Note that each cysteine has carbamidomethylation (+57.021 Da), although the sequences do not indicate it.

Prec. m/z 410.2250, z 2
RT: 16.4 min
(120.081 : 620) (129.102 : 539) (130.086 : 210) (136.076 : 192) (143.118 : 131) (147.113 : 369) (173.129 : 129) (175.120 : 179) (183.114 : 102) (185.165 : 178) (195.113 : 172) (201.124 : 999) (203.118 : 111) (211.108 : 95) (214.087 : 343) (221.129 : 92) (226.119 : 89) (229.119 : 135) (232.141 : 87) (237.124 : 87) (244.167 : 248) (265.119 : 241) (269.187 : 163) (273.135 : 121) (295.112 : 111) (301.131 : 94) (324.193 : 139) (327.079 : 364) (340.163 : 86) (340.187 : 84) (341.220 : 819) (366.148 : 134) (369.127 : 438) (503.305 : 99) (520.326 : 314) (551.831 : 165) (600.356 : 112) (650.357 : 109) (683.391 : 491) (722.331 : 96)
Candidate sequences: {"FM(+15.99)AIPPK": 0.99}
Modifications: oxidation on M2; Elemental formula: C39H62N8O9S; Theoretical neutral mass: 818.4360 Da; Mass error: -0.7 ppm; Taxon: Bos taurus; Observed mass: 818.435 Da; Order taken from the database: F1-M2
What each peak is:
Imm-F	120.081
y1-H2O	129.102
y1-NH3	130.086
y1	147.113
y2	244.167
b2	295.112
y3-NH3	324.193
y3	341.220
b3	366.148

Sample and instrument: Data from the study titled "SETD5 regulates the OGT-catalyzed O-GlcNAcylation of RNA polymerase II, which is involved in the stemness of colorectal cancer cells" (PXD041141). The sample analysed here came from Homo sapiens. Conditions of this sample: strain: HEK293T; material: cells, anti-FLAG immunoprecipitate (SETD5 gel band); genotype: Flag-SETD5 and OGT overexpression; treatment: Thiamet-G (OGA inhibitor); extract: anti-FLAG immunoprecipitation, in-gel tryptic digest. Proteins were subjected to digestion with trypsin. Peptides were fragmented with HCD and the spectra were recorded on Orbitrap Fusion Lumos.